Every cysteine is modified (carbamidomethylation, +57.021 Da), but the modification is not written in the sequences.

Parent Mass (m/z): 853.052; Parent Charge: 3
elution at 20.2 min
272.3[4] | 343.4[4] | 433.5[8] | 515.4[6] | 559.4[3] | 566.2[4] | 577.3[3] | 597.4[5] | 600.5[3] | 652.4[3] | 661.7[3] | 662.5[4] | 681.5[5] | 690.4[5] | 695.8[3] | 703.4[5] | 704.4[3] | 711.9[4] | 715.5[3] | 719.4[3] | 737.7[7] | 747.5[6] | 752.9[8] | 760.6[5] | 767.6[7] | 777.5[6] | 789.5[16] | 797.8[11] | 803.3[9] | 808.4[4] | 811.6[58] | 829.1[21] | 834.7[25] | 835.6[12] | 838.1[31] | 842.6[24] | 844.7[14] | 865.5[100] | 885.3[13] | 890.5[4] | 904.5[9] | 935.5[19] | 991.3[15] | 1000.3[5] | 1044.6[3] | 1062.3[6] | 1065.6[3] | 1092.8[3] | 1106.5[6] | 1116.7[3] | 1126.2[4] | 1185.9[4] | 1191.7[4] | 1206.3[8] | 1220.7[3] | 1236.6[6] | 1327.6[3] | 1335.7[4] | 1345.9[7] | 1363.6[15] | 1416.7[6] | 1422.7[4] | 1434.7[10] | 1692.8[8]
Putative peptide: STCEVLVTM[Oxidation]QAQKEAPSDMQCK, probability 99%
PTMs: oxidation on M9
Chemical formula: C102H173N29O39S4
Matched intensity: 54%
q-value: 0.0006
Ion assignments: 559.4 [b5-H2O], 566.2 [y4], 577.3 [b5], 597.4 [y10²⁺], 652.4 [y11-H2O²⁺], 681.5 [y5], 690.4 [b6], 789.5 [b7], 803.3 [b14-NH3²⁺], 811.6 [b14²⁺], 834.7 [y14²⁺], 838.1 [b15-H2O²⁺], 865.5 [y7], 885.3 [y15²⁺], 890.5 [b8], 991.3 [y17²⁺], 1062.3 [b19²⁺], 1065.6 [y9], 1126.2 [b20²⁺], 1206.3 [b21²⁺], 1236.6 [b11], 1692.8 [b15]

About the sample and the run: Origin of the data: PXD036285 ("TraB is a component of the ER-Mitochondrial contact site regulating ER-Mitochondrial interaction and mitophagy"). The sample analysed here came from Arabidopsis thaliana. Arabidopsis PSB-D cell culture expressing VAP27-1-GSrhino; tandem affinity purification with digitonin or Triton X-100, trypsin digestion, LC-MS/MS on LTQ Orbitrap Velos, label-free. Sample details: material: cell suspension culture; strain: PSB-D. Digestion was done with trypsin. Instrument = LTQ Orbitrap Velos. MS2 resolution: low (0.5 m/z tolerance).